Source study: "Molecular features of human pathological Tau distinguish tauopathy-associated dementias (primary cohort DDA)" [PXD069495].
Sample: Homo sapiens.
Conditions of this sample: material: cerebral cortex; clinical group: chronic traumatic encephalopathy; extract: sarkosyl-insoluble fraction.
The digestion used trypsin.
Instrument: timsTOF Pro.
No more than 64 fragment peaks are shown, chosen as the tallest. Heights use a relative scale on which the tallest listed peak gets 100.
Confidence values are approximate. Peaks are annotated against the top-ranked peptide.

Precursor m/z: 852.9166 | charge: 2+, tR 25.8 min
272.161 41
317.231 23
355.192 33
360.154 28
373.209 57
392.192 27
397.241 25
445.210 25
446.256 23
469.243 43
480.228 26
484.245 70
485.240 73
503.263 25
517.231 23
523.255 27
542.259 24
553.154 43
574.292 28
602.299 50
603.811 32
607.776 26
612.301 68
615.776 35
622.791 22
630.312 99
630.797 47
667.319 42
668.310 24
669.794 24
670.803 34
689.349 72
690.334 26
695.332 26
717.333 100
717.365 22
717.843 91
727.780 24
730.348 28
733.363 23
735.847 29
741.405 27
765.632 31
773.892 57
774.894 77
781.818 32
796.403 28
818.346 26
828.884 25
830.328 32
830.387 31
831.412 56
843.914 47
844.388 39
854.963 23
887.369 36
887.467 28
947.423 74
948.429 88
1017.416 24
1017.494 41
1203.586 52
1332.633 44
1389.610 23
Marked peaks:
mz,ion
446.256,y4
689.349,y7 +GGE
947.423,y9 +EE
1203.586,y12 +GAK
602.299,y12++
1332.633,y13 +E
773.892,y15++ +LT
272.161,b3 +SAL
373.209,b4 +T
630.312,b7 +EGA
484.245,b5-H2O
612.301,b7-H2O
843.914,precursor-H2O++
948.429,y9 13C
Peptide: SALTEGAKEEGGEEVAK, probability 0.99
Molecular formula: C70H117N19O30
Intensity explained: 33%
Backbone bonds with an ion: 8 of 16
Organism: Homo sapiens
Order taken from the database: S1-A2, G6-A7, G11-E13, E14-K17